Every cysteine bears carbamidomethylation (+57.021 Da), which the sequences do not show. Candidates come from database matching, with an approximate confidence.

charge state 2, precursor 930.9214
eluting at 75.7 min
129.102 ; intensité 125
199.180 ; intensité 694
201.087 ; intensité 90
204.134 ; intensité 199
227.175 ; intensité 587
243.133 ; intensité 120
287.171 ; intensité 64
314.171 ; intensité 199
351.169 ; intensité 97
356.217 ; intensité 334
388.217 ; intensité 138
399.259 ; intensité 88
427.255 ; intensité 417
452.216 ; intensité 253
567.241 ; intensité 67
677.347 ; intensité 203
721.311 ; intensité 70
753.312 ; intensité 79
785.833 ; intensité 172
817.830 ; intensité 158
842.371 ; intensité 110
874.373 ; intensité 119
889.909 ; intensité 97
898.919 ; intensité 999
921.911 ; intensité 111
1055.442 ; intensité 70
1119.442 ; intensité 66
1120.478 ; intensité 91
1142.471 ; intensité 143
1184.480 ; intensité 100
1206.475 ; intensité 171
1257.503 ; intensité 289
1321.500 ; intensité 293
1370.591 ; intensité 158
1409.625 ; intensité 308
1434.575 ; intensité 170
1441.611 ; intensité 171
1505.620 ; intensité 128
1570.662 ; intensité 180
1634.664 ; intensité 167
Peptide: ILEAIDSGYFYDTM[Oxidation]GK, carrying a sodium ion in place of a proton (+21.982 Da) at an undetermined site
ID confidence: 0.90
Precursor neutral mass: 1859.828 Da
Labelled peaks: 129.102 = y1-H2O, 199.180 = a2, 201.087 = int EA, 204.134 = y2, 227.175 = b2, 243.133 = int LE, 287.171 = y3-CH4SO, 314.171 = int LEA, 351.169 = y3, 356.217 = b3, 388.217 = y4-CH4SO, 399.259 = a4, 427.255 = b4, 452.216 = y4, 567.241 = y5, 677.347 = b6, 721.311 = y13-CH4SO^2, 753.312 = y13^2, 785.833 = y14-CH4SO^2, 817.830 = y14^2, 842.371 = y15-CH4SO^2, 874.373 = y15^2, 898.919 = prec-CH4SO^2, 921.911 = prec-H2O^2, 1184.480 = y10, 1257.503 = y11-CH4SO, 1321.500 = y11, 1370.591 = y12-CH4SO, 1409.625 = b12, 1434.575 = y12, 1441.611 = y13-CH4SO, 1505.620 = y13, 1570.662 = y14-CH4SO, 1634.664 = y14

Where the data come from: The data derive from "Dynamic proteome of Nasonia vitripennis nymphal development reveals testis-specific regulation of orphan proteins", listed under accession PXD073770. Sample: Nasonia vitripennis. Proteins were subjected to digestion with trypsin. Measurements were performed with Q Exactive HF as the instrument.